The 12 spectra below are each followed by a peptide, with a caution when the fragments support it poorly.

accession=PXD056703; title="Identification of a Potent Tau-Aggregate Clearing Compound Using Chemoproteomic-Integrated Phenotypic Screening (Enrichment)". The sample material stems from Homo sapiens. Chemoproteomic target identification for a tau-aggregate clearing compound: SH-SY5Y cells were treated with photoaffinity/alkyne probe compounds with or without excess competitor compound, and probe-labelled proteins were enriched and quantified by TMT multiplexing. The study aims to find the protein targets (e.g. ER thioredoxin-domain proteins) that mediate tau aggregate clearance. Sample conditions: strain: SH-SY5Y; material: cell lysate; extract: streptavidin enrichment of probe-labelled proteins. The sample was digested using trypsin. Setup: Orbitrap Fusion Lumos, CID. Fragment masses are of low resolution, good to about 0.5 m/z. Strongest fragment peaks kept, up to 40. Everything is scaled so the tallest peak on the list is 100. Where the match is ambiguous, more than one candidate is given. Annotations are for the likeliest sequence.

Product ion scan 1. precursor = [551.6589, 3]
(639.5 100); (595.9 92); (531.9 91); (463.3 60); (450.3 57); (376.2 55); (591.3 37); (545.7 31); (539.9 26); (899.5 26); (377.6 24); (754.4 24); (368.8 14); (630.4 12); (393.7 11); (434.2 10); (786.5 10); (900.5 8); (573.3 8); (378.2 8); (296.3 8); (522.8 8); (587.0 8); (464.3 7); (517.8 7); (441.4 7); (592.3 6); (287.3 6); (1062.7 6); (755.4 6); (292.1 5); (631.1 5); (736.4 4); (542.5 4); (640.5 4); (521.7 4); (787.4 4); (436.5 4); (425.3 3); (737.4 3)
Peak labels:
376.2 y1 +K[+229.1629]
463.3 y2 +S
591.3 y3 +Q
296.3 y3++
754.4 y4 +Y
377.6 y4++
434.2 y5++ +L
786.5 b5
393.7 b5++
899.5 b6 +L
450.3 b6++
1062.7 b7 +Y
531.9 b7++
595.9 b8++ +Q
639.5 b9++ +S
573.3 y3-H2O
736.4 y4-H2O
425.3 y5-H2O++
441.4 b6-H2O++
522.8 b7-H2O++
587.0 b8-H2O++
630.4 b9-H2O++
545.7 prec-H2O+++
464.3 y2 isotope
592.3 y3 isotope
755.4 y4 isotope
787.4 b5 isotope
900.5 b6 isotope
Top hit: K[+229.1629]EDALLYQSK[+229.1629]
Confidence: 0.80
Close rivals: [+229.1629]-KEDALLYQSK[+229.1629], probability 0.10
Protein match: Emerin (EMD, P50402)

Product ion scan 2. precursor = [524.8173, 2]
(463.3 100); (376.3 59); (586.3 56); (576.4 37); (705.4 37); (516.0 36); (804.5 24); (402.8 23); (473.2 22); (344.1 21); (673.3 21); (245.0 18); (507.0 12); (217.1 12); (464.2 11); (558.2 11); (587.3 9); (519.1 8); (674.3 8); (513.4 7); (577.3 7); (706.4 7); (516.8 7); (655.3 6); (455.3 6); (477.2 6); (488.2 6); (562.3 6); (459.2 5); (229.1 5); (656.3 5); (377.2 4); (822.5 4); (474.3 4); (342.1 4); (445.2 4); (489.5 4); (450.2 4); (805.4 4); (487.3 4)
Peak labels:
376.3 y1 +K[+229.1629]
463.3 y2 +S
576.4 y3 +L
705.4 y4 +E
804.5 y5 +V
402.8 y5++
459.2 y6++ +L
245.0 b2 +ML
344.1 b3 +V
473.2 b4 +E
586.3 b5 +L
673.3 b6 +S
455.3 b4-H2O
655.3 b6-H2O
217.1 a2
516.0 prec-H2O++
377.2 y1 isotope
464.2 y2 isotope
474.3 b4 isotope
577.3 y3 isotope
587.3 b5 isotope
674.3 b6 isotope
706.4 y4 isotope
805.4 y5 isotope
Top hit: MLVELSK[+229.1629]
Confidence: 0.99
Close rivals: none in contention
Modified residues: a TMT 6/10/11-plex tag on K7
Error: -0.1 ppm
Protein match: T-complex protein 1 subunit delta (CCT4, P50991)

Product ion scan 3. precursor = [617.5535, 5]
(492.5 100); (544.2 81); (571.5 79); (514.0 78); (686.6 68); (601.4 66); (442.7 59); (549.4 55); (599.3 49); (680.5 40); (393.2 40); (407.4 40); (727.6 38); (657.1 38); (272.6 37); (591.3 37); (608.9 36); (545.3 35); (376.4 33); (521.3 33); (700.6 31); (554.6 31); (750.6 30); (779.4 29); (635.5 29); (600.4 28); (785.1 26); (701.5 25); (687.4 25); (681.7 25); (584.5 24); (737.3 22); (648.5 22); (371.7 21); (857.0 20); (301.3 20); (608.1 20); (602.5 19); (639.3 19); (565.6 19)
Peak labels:
376.4 y1 +K[+229.1629]
544.2 y3 +PA
601.4 y4 +G
301.3 b1 +[+229.1629]-A
635.5 b13++
727.6 b15-H2O++
857.0 y17++ or b18++
545.3 y3 isotope
602.5 y4 isotope
Top hit: [+229.1629]-AAEAVAAAVGTGATTAAVMAAAGIAAIGPAK[+229.1629] via the M+1 peak
Confidence: 0.90
Close rivals: none in contention
Modified residues: a TMT 6/10/11-plex tag on the N-terminus and a TMT 6/10/11-plex tag on K31
Protein match: Microtubule-associated protein 1B (MAP1B, P46821)

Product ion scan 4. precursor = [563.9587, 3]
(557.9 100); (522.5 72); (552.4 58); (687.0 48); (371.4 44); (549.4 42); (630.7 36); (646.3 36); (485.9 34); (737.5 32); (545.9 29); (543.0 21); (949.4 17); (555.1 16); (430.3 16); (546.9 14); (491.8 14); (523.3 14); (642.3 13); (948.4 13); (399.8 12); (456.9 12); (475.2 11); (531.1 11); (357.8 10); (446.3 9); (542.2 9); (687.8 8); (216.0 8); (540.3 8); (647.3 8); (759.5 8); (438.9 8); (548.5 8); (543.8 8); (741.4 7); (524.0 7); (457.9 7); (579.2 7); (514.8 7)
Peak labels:
430.3 y4
531.1 y5 +T
646.3 y6 +D
446.3 y8++ +NM
948.4 y9 +G
642.3 b4
741.4 b5 +V
371.4 b5++
399.8 b6++ +G
456.9 b7++ +N
522.5 b8++ +M
630.7 b10++ +DT
557.9 prec-H2O+++
647.3 y6 isotope
Top hit: [+229.1629]-AVQNVGNMDTPASR via the M+1 peak
Confidence: 0.90
Close rivals: none in contention
Modified residues: a TMT 6/10/11-plex tag on the N-terminus

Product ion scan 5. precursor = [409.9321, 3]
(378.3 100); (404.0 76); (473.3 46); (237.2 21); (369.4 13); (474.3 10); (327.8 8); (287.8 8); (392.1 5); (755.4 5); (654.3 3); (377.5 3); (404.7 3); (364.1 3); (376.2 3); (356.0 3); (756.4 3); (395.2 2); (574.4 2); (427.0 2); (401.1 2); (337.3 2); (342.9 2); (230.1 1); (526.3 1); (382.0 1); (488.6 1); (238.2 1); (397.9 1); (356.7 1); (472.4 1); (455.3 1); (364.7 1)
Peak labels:
376.2 y1 +K[+229.1629]
473.3 y2 +P
237.2 y2++
574.4 y3 +T
287.8 y3++
654.3 b5
327.8 b5++
755.4 b6 +T
378.3 b6++
369.4 b6-H2O++
404.0 prec-H2O+++
474.3 y2 isotope
756.4 b6 isotope
Top hit: K[+229.1629]PAGATPK[+229.1629]
Confidence: 0.75
Close rivals: none in contention

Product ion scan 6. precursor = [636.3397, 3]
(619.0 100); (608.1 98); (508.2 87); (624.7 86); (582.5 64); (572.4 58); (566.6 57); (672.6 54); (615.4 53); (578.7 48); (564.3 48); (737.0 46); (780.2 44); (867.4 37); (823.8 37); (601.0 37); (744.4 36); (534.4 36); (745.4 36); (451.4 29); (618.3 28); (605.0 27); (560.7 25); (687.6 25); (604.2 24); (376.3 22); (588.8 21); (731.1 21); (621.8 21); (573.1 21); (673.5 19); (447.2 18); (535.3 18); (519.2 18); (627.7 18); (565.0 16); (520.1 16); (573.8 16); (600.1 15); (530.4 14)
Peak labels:
376.3 y1 +K[+229.1629]
534.4 y3 +SA
744.4 y5 +PL
608.1 y9++
672.6 y10++ +E
823.8 y13++ +SSQ
867.4 y14++ +S
582.5 b11++
687.6 b13++ +PL
731.1 b14++ +S
621.8 b12-H2O++
447.2 y2 or b9++
564.3 b6 or y8++
780.2 y12++ or b8
Top hit: SSSSSQESLNRPLSAK[+229.1629]
Confidence: 0.99
Close rivals: none in contention
Modified residues: a TMT 6/10/11-plex tag on K16
Error: +0.7 ppm
Protein match: CLIP-associating protein 1 (CLASP1, Q7Z460)

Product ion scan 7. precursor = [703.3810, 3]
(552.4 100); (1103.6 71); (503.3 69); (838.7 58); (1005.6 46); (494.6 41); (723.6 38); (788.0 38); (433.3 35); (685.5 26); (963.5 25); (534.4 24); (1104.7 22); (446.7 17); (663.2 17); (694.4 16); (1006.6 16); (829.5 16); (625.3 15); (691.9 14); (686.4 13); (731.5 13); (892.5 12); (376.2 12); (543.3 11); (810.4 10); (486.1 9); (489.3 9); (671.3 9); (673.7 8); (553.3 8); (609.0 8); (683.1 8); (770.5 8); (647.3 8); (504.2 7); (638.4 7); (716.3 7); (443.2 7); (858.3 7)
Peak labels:
376.2 y1 +K[+229.1629]
433.3 y2 +G
534.4 y3 +T
647.3 y4 +L
1103.6 y8
552.4 y8++
609.0 y9++ +I
892.5 b5
1005.6 b6 +I
503.3 b6++
673.7 b9++ +PDE
731.5 b10++ +D
788.0 b11++ +L
838.7 b12++ +T
829.5 b12-H2O++
446.7 b5++ or y6++
1104.7 y8 isotope
Top hit: K[+229.1629]QENYIPDEDLTGK[+229.1629]
Confidence: 0.95
Close rivals: none in contention
Modified residues: a TMT 6/10/11-plex tag on K1 and a TMT 6/10/11-plex tag on K14
Error: +0.4 ppm
Protein match: Zinc finger FYVE domain-containing protein 9 (ZFYVE9, O95405)

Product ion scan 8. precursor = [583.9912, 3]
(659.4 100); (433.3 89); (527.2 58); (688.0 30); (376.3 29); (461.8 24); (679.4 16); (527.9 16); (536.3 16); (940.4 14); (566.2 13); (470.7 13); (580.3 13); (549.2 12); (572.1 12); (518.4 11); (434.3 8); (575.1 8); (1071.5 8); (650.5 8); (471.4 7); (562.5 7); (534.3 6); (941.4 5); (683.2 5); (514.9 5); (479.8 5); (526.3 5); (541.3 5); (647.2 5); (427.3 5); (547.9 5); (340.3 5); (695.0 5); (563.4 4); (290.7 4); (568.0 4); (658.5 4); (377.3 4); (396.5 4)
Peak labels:
376.3 y1 +K[+229.1629]
433.3 y2 +G
580.3 y3 +F
290.7 y3++
679.4 y4 +V
340.3 y4++
534.3 y8++
683.2 b6
479.8 b9++ +STS
1071.5 b10 +L
536.3 b10++
659.4 b12++ +VF
688.0 b13++ +G
427.3 b8-H2O++
940.4 b9-H2O
470.7 b9-H2O++
527.2 b10-H2O++
377.3 y1 isotope
434.3 y2 isotope
Top hit: QQEPVTSTSLVFGK[+229.1629]
Confidence: 0.90
Close rivals: none in contention
Modified residues: a TMT 6/10/11-plex tag on K14
Error: +0.4 ppm
Protein match: Nuclear pore complex protein Nup153 (NUP153, P49790)

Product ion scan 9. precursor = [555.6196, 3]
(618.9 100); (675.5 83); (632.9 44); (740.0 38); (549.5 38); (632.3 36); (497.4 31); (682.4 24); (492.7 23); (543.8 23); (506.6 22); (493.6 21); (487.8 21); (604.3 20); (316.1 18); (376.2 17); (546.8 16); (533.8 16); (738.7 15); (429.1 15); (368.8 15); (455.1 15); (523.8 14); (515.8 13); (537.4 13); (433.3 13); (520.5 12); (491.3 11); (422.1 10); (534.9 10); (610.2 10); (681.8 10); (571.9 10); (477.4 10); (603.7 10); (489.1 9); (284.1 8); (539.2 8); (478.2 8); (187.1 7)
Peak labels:
368.8 y4++
433.3 y5++ +E
497.4 y6++ +Q
618.9 y8++ +QD
675.5 y9++ +L
740.0 y10++ +E
187.1 b2 +DA
316.1 b3 +E
429.1 b4 +L
539.2 b5-H2O or b9++
549.5 prec-H2O+++
Top hit: DAELQDQEFGK[+229.1629]R
Confidence: 0.99
Close rivals: none in contention
Modified residues: a TMT 6/10/11-plex tag on K11
Error: +0.1 ppm
Protein match: 182 kDa tankyrase-1-binding protein (TNKS1BP1, Q9C0C2)

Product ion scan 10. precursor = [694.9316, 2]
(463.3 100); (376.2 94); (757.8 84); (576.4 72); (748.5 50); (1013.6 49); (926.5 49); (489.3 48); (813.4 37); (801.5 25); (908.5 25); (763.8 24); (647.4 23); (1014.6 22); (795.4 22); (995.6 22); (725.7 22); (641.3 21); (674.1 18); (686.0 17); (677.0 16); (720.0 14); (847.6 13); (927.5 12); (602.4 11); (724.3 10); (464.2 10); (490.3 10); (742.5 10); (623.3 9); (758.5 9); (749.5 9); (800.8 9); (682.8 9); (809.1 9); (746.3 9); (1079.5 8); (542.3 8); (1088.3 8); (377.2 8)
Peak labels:
376.2 y1 +K[+229.1629]
463.3 y2 +S
576.4 y3 +I
647.4 y4 +A
748.5 y5 +T
847.6 y6 +V
542.3 b5
641.3 b6 +V
742.5 b7 +T
813.4 b8 +A
926.5 b9 +I
1013.6 b10 +S
623.3 b6-H2O
724.3 b7-H2O
795.4 b8-H2O
908.5 b9-H2O
995.6 b10-H2O
686.0 prec-H2O++
377.2 y1 isotope
464.2 y2 isotope
749.5 y5 isotope
927.5 b9 isotope
1014.6 b10 isotope
Top hit: VESLLVTAISK[+229.1629]
Confidence: 0.99
Close rivals: none in contention
Modified residues: a TMT 6/10/11-plex tag on K11
Error: -0.2 ppm
Protein match: ATP-dependent RNA helicase DHX15 (DHX15, O43143)

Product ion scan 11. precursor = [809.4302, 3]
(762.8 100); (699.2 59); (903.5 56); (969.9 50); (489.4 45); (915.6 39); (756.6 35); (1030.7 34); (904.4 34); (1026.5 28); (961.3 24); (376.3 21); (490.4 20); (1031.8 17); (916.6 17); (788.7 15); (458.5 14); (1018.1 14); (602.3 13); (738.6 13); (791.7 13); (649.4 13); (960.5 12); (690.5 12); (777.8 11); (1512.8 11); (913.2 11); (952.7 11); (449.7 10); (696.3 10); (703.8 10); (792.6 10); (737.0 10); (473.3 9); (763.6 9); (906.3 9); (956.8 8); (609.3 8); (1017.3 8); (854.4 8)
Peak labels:
376.3 y1 +K[+229.1629]
489.4 y2 +L
915.6 y6
458.5 y6++
1030.7 y7 +D
762.8 y12++
903.5 b9
649.4 b13++
699.2 b14++ +V
756.6 b15++ +D
913.2 b18++ +PDT
969.9 b19++ +I
1026.5 b20++ +L
960.5 b19-H2O++
1017.3 b20-H2O++
904.4 b9 isotope
916.6 y6 isotope
1031.8 y7 isotope
Top hit: RVNSASSSNPPAEVDPDTILK[+229.1629]
Confidence: 0.90
Close rivals: none in contention
Modified residues: a TMT 6/10/11-plex tag on K21
Error: +1.5 ppm
Protein match: Polymerase delta-interacting protein 3 (POLDIP3, Q9BY77)

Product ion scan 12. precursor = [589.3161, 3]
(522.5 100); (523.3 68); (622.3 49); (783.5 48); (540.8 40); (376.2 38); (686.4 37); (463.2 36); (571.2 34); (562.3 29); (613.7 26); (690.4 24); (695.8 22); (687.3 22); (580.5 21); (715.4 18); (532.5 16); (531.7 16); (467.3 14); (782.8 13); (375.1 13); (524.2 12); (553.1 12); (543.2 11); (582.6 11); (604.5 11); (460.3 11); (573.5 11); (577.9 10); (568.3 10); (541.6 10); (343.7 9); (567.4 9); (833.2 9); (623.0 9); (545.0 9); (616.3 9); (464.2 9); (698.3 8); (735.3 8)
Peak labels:
376.2 y1 +K[+229.1629]
467.3 b6++
622.3 b8++ +FY
695.8 b9++ +F
343.7 b4++ or y3++
540.8 y6++ or b7++
686.4 y3 or b4
Top hit: DK[+229.1629]VNC[+57.0215]SFYFK[+229.1629]
Confidence: 0.99
Close rivals: none in contention
Modified residues: a TMT 6/10/11-plex tag on K2, carbamidomethylation on C5 and a TMT 6/10/11-plex tag on K10
Error: -0.6 ppm